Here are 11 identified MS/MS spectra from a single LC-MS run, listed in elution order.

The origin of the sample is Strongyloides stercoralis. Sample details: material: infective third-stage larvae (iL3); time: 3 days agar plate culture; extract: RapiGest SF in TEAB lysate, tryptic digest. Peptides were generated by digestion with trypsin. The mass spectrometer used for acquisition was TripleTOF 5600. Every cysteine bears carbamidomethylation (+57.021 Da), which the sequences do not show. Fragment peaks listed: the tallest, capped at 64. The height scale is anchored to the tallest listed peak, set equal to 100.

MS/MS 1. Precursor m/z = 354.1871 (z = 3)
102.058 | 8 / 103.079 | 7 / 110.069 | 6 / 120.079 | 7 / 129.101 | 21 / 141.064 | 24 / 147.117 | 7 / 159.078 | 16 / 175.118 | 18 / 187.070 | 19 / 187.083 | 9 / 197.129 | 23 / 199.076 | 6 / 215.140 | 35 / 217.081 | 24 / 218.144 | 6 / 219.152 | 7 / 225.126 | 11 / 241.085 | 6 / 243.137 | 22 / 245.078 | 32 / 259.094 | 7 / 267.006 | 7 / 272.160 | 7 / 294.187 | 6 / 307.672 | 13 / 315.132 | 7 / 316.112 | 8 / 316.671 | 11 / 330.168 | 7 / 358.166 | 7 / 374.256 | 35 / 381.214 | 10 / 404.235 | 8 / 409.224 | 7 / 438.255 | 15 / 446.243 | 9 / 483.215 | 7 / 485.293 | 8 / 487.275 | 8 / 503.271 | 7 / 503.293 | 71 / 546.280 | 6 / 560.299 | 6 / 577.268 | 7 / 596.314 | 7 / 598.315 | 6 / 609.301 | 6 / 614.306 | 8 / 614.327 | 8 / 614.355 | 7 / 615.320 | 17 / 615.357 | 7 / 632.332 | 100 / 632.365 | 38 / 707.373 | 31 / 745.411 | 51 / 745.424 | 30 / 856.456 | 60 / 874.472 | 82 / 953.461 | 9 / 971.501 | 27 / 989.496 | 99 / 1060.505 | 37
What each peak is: y1 = 175.118, y3 = 374.256, y4 = 503.293, y5 = 632.332, y5^2 = 316.671, y6 = 745.424, y7 = 874.472, y8 = 989.496, b2 = 187.070, b3 = 316.112, y5-H2O = 614.327, y5-NH3 = 615.320, y5-H2O^2 = 307.672, y7-H2O = 856.456, a2 = 159.078, int. DE-CO = 217.081, int. DE = 245.078, int. EE = 259.094
Candidates, best first:
#1 ADELEEAKR: 0.90

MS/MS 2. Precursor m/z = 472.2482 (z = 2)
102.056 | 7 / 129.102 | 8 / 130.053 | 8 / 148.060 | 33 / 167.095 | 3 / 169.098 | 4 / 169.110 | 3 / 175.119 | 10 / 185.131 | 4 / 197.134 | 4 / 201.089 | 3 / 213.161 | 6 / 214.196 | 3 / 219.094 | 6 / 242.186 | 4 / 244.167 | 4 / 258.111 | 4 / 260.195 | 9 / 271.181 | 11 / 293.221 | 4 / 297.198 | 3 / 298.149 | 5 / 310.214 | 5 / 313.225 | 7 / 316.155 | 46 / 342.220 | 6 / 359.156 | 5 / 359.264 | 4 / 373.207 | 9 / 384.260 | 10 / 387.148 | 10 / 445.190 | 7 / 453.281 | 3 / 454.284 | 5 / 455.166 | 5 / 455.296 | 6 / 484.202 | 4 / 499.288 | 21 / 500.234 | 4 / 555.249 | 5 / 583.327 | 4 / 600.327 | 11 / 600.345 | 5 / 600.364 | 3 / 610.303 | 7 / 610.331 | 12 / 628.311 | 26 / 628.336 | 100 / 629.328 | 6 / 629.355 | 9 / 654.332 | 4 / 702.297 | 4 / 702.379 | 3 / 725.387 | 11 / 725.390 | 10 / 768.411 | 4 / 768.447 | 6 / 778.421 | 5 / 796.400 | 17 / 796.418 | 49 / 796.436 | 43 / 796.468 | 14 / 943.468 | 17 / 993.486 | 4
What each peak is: y1 = 148.060, y2 = 219.094, y3 = 316.155, y4 = 445.190, y7 = 702.297, b2 = 242.186, b3 = 313.225, b4 = 384.260, b5 = 499.288, b6 = 628.336, b7 = 725.387, b8 = 796.418, y2-H2O = 201.089, b6-H2O = 610.331, b8-H2O = 778.421, a2 = 214.196, prec = 943.468, int. PA = 169.098, int. AADE = 387.148, imm E = 102.056
Candidates, best first:
#1 KIAADEPAE: 0.90

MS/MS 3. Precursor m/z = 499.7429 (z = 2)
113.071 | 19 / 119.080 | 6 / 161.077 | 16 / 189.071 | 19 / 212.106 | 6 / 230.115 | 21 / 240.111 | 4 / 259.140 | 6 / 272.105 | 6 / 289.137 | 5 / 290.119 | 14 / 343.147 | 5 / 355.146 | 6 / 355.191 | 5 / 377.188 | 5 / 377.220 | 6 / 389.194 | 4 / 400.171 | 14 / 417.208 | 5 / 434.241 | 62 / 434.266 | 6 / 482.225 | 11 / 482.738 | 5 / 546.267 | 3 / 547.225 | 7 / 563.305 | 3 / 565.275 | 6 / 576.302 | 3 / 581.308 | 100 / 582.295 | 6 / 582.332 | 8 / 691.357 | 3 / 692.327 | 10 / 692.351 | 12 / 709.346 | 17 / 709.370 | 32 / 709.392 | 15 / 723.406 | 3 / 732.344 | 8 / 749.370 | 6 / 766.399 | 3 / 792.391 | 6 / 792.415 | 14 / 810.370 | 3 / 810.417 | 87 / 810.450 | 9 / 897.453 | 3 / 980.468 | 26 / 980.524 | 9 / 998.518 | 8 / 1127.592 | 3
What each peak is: y3 = 377.220, y4 = 434.241, y5 = 581.308, y6 = 709.370, y6^2 = 355.191, y7 = 810.417, b2 = 189.071, b3 = 290.119, y2-NH3 = 259.140, y4-NH3 = 417.208, y5-H2O = 563.305, y6-H2O = 691.357, y6-NH3 = 692.351, y7-H2O = 792.415, b3-H2O = 272.105, b4-H2O = 400.171, a2 = 161.077, int. TQ-H2O = 212.106, int. TQ = 230.115, int. TQF = 377.188
Candidates, best first:
#1 GMTQFGTTR: 0.99

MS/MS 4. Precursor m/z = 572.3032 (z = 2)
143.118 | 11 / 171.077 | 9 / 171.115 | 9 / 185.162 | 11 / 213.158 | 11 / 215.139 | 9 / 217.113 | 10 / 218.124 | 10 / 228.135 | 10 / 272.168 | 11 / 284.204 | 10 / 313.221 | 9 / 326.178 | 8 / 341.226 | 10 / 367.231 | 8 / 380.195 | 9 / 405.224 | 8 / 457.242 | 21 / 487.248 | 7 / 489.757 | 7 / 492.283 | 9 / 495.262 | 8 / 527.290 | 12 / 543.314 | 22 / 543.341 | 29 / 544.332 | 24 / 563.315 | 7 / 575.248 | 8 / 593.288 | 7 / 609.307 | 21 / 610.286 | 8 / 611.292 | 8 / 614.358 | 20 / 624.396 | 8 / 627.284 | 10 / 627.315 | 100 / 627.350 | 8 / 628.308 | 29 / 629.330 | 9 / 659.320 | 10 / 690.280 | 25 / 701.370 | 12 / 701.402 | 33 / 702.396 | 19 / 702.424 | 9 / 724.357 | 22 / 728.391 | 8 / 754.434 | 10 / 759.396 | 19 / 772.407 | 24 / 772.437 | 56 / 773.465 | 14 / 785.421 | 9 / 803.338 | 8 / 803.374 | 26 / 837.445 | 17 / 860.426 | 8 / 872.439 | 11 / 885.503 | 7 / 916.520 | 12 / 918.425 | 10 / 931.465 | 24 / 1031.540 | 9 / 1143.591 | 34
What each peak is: y5 = 575.248, y6 = 690.280, y7 = 803.374, y9^2 = 487.248, b2 = 171.115, b3 = 228.135, b4 = 341.226, a2 = 143.118
Candidates, best first:
#1 GLGILDNDGNR: 0.90

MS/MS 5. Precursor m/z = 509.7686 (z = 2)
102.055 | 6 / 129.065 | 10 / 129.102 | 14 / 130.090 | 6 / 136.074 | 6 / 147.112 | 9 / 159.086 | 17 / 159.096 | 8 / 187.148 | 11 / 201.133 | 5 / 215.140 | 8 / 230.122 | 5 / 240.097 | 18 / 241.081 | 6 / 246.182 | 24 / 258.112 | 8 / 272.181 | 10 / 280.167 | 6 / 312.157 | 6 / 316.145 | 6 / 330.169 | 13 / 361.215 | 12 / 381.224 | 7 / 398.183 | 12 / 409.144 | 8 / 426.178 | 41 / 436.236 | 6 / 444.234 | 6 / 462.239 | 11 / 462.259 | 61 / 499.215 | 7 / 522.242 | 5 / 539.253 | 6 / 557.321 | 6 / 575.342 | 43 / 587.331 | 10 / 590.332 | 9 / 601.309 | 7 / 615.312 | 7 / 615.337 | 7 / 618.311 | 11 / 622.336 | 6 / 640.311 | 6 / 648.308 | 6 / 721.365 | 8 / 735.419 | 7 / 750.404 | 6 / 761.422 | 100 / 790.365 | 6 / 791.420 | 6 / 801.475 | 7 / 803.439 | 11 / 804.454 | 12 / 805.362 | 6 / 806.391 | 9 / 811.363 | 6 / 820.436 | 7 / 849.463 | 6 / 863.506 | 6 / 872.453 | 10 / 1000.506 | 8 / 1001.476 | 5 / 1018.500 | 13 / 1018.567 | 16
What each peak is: y1 = 147.112, y2 = 246.182, y3 = 361.215, y4 = 462.259, y5 = 575.342, y6 = 761.422, b2 = 258.112, y1-H2O = 129.102, y5-H2O = 557.321, y7-NH3 = 872.453, y7-H2O^2 = 436.236, b2-H2O = 240.097, b2-NH3 = 241.081, b3-H2O = 426.178, b4-H2O = 539.253, b5-H2O = 640.311, a1 = 102.055, int. LT = 215.140, int. LTD-H2O = 312.157, int. LTD = 330.169
Candidates, best first:
#1 EQWLTDVK: 0.99

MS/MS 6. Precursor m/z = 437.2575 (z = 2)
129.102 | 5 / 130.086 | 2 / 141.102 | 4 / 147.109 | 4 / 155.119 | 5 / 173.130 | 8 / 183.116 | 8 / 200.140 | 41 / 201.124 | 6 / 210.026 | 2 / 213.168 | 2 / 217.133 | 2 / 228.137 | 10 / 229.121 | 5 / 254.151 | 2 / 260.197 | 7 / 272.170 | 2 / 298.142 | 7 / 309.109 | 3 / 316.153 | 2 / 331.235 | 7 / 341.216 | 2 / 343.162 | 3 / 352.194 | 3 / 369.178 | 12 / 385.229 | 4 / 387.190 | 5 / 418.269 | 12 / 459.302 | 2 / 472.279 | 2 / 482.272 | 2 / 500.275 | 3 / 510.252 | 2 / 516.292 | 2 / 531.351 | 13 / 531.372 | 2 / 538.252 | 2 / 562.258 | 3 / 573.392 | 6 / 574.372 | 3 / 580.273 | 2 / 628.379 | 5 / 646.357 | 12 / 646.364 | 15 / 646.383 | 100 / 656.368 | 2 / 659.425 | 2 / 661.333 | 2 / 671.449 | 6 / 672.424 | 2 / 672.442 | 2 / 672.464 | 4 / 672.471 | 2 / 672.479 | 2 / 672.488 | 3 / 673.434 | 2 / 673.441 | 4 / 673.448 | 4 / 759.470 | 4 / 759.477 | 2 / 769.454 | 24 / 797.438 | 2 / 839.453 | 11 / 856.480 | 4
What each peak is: y2 = 260.197, y3 = 331.235, y4 = 418.269, y5 = 531.351, y6 = 646.383, y7 = 759.470, b2 = 228.137, b3 = 343.162, y1-H2O = 129.102, y1-NH3 = 130.086, y4-NH3^2 = 201.124, y6-H2O = 628.379, a2 = 200.140, int. ID = 229.121, int. DLS-H2O = 298.142, int. DLS = 316.153, int. DLSA = 387.190
Candidates, best first:
#1 NIDLSALK: 0.99

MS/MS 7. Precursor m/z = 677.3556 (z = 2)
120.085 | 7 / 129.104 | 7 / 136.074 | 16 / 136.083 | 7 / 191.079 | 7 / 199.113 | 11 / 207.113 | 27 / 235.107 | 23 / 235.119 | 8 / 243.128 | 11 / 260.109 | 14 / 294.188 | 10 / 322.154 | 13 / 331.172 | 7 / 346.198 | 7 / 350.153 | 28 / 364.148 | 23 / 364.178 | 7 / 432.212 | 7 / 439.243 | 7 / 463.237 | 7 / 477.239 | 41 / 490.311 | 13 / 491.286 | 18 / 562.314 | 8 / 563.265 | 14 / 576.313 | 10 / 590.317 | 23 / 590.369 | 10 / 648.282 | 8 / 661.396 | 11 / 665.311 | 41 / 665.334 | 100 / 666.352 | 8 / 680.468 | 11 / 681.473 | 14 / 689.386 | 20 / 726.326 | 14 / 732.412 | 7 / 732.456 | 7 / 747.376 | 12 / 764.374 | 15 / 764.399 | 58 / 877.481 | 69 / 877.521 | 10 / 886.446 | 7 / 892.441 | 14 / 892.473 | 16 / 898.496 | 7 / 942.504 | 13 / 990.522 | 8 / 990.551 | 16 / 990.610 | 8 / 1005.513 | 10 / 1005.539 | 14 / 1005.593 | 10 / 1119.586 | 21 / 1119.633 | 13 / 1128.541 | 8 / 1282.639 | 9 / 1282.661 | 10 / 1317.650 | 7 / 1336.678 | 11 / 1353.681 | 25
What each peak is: y5 = 665.334, y6 = 764.399, y7 = 877.481, y7^2 = 439.243, y8 = 990.551, y9 = 1119.586, y10 = 1282.661, b2 = 235.107, b3 = 364.148, b4 = 477.239, b5 = 590.317, b6 = 689.386, y6-NH3 = 747.376, a2 = 207.113, a6 = 661.396, imm Y = 136.074
Candidates, best first:
#1 AYELLVPETYR: 0.99

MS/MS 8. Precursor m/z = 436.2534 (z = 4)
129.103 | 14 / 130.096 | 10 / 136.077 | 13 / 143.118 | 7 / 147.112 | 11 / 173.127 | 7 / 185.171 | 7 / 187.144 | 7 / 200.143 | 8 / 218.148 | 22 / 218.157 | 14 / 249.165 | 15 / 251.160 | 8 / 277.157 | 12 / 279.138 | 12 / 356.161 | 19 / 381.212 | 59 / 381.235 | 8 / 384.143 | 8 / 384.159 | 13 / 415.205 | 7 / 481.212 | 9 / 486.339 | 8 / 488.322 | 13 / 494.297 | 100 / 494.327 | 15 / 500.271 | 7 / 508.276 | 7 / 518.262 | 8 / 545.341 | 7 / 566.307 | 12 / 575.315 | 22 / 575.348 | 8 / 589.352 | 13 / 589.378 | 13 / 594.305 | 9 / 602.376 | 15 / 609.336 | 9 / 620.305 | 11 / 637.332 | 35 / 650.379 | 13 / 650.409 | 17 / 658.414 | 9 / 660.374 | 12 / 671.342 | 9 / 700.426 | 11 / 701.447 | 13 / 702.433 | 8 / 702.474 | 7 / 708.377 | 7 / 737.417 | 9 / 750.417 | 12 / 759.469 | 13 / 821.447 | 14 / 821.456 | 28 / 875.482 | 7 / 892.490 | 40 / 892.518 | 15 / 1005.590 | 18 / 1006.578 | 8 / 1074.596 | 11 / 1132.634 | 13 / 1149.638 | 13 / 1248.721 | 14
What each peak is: y1 = 147.112, y2 = 218.148, y3 = 381.212, y4 = 494.297, y6 = 650.379, y7 = 737.417, b4 = 500.271, b5 = 637.332, b6 = 750.417, b7 = 821.456, b8 = 892.490, b9 = 1005.590, b11 = 1149.638, b11^2 = 575.315, y1-H2O = 129.103, b5-NH3 = 620.305, b10-H2O = 1074.596, b11-H2O^2 = 566.307, a5 = 609.336, int. LY = 277.157, imm Y = 136.077
Candidates, best first:
#1 KEELHLAALSGVLYAK: 0.99

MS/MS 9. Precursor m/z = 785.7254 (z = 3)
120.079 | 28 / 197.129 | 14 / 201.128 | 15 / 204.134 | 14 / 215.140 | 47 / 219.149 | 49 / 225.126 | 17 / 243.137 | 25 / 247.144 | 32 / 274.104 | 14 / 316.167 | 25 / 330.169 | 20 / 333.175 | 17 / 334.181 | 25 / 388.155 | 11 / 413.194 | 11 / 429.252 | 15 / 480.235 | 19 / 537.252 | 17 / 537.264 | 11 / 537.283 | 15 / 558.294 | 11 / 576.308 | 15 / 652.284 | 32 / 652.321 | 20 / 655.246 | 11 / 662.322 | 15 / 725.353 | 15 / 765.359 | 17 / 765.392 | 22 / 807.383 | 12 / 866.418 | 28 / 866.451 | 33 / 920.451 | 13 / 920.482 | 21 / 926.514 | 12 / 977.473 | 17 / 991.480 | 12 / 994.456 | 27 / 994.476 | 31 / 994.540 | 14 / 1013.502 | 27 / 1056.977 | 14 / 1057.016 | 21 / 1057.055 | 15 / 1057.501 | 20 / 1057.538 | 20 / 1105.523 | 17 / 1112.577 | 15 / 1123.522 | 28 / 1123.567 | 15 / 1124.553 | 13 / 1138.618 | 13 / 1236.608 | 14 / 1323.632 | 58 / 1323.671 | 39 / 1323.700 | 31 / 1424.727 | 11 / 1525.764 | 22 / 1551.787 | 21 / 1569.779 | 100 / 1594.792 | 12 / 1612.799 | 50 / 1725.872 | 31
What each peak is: y9 = 1138.618, y12 = 1424.727, y13 = 1525.764, y14 = 1612.799, y15 = 1725.872, y16^2 = 920.451, y18^2 = 1013.502, y19^2 = 1057.016, b2 = 243.137, b3 = 330.169, y10-NH3 = 1236.608, y14-H2O = 1594.792, b2-H2O = 225.126, b7-H2O = 725.353, a2 = 215.140, int. SGE = 274.104, imm F = 120.079
Candidates, best first:
#1 ELSGENISTNGDKDNFFNLLK: 0.90

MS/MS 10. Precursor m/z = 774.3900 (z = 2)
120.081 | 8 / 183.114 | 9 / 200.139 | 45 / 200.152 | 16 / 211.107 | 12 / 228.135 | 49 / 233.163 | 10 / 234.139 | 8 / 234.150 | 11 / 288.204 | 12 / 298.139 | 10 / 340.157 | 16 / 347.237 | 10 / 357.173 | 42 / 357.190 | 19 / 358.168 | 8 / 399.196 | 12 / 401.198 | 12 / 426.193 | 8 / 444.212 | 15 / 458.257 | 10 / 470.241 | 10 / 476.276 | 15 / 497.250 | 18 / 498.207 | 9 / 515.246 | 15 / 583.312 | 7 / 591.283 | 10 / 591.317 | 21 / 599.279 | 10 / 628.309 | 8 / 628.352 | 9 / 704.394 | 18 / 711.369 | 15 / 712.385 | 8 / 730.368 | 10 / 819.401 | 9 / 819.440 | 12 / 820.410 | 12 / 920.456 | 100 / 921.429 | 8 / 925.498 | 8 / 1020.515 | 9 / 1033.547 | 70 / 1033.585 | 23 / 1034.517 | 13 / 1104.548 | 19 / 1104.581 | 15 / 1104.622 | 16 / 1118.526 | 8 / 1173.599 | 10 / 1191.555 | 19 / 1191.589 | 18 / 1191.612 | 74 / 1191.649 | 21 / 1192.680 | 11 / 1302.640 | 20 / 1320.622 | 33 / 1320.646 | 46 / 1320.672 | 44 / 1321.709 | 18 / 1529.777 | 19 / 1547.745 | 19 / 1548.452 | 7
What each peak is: y4 = 476.276, y6 = 704.394, y7 = 819.401, y8 = 920.456, y9 = 1033.547, y10 = 1104.581, y11 = 1191.612, y12 = 1320.646, b2 = 228.135, b3 = 357.173, b4 = 444.212, b5 = 515.246, y4-H2O = 458.257, y7-H2O^2 = 401.198, y11-H2O = 1173.599, y12-H2O = 1302.640, b2-NH3 = 211.107, b3-NH3 = 340.157, b4-H2O = 426.193, b7-H2O = 711.369, a2 = 200.139
Candidates, best first:
#1 NLESALTDIDELSK: 0.99

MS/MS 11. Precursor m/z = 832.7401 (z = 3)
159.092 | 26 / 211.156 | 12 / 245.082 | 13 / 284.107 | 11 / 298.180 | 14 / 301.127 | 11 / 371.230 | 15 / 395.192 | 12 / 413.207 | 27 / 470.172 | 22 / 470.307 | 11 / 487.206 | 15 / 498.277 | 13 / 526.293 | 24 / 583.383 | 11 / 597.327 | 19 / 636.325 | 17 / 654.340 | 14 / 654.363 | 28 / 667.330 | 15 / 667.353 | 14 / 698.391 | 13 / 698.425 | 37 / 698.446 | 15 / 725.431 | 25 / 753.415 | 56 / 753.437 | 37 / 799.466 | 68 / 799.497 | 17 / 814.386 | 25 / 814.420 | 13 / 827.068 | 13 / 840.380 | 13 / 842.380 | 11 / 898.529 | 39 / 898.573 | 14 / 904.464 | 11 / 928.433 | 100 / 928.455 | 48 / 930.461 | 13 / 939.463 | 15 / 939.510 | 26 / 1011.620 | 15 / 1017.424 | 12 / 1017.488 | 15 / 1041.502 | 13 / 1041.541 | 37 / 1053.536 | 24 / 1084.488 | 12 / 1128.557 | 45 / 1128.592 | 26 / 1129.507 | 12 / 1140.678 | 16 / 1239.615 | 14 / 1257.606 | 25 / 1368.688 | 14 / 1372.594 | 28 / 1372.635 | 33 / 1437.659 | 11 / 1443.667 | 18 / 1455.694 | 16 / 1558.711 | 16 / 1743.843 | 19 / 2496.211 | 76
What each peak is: y5 = 667.330, y6 = 814.386, y7 = 928.433, y8 = 1041.541, y9 = 1128.557, y10 = 1257.606, y11 = 1372.635, y12 = 1443.667, b3 = 298.180, b4 = 413.207, b5 = 526.293, b6 = 597.327, b7 = 654.340, b8 = 753.415, b9 = 939.510, b10 = 1053.536, b12 = 1239.615, b14 = 1455.694, b4-H2O = 395.192, b7-H2O = 636.325, b14-H2O = 1437.659, prec-NH3^3 = 827.068, prec = 2496.211, imm W = 159.092
Candidates, best first:
#1 PLSDLAGVWNADESINFDEYLK: 0.99